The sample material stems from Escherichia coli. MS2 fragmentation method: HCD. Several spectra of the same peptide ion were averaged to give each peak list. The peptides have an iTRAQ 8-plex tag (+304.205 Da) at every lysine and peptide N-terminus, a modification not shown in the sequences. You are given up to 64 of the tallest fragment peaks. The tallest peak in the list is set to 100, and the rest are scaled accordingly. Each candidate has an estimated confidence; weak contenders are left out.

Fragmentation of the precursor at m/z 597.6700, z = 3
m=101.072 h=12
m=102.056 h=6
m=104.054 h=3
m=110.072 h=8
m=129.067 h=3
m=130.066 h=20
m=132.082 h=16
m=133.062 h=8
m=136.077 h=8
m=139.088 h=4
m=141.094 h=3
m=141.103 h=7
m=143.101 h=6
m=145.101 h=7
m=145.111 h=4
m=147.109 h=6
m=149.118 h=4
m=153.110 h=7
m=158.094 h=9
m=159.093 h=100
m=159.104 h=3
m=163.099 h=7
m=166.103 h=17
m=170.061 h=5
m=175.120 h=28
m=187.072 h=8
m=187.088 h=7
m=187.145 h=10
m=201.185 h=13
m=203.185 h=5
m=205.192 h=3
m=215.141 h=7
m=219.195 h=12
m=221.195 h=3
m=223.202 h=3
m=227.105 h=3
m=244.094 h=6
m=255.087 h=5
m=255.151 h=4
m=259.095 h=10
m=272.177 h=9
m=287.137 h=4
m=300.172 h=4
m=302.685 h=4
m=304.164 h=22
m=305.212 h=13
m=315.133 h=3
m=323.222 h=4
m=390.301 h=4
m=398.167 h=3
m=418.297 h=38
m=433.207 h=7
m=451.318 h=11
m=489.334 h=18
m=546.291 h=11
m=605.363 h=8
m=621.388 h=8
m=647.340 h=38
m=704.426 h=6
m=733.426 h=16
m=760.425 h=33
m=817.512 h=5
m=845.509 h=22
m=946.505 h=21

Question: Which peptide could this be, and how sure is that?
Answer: LADQLWLTIEER (high)

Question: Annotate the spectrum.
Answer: [(175.120, "y1"), (304.164, "y2"), (433.207, "y3"), (546.291, "y4"), (647.340, "y5"), (760.425, "y6"), (946.505, "y7"), (418.297, "b1"), (489.334, "b2"), (845.509, "b5"), (158.094, "y1-NH3"), (287.137, "y2-NH3"), (390.301, "a1"), (817.512, "a5"), (187.072, "internal AD"), (187.145, "internal LT-CO"), (215.141, "internal LT"), (244.094, "internal DQ"), (259.095, "internal EE"), (272.177, "internal LW-CO"), (300.172, "internal LW"), (315.133, "internal ADQ"), (101.072, "immonium Q"), (102.056, "immonium E"), (159.093, "immonium W"), (305.212, "cleaved tag")]

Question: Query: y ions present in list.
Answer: y1, y2, y3, y4, y5, y6 and y7.